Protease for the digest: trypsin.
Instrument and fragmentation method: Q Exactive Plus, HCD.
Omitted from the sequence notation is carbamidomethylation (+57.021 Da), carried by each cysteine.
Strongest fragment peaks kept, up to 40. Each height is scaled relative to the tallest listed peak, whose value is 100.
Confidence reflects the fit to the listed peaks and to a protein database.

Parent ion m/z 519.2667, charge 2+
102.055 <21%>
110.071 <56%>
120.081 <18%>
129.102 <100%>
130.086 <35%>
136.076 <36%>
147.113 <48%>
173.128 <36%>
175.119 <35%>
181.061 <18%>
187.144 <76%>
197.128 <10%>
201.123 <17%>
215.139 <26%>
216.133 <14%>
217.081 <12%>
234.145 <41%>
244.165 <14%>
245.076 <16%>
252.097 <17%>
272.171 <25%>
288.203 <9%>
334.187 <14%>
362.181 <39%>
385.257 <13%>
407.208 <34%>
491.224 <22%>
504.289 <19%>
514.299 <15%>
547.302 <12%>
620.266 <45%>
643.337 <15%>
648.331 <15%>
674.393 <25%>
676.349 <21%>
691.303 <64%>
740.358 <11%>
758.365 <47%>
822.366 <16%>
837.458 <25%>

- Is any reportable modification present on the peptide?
  Yes, the peptide carries cyclisation to pyroglutamate on the N-terminus.

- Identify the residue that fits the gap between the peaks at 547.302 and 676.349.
  The gap amounts to 129.047; the matching residue is glutamate (E) at residue mass 129.043.

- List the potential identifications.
  [Gln->pyro-Glu]-QIHEEALSK (99%)

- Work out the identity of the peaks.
  102.055 = immonium E, 110.071 = immonium H, 129.102 = y1-H2O, 130.086 = y1-NH3, 147.113 = y1, 197.128 = a2, 201.123 = y4-NH3²⁺, 216.133 = y2-H2O, 234.145 = y2, 334.187 = a3, 362.181 = b3, 407.208 = y7²⁺, 491.224 = b4, 547.302 = y5, 620.266 = b5, 676.349 = y6, 691.303 = b6

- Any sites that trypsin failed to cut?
  Zero missed sites.

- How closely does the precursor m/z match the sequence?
  Using the theoretical m/z of 519.2667, one obtains an error of -0.1 ppm.

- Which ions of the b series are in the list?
  b3, b4, b5 and b6.

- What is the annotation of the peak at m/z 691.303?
  The signal at m/z 691.303 corresponds to b6, namely the first 6 residues (QIHEEA), charge 1+.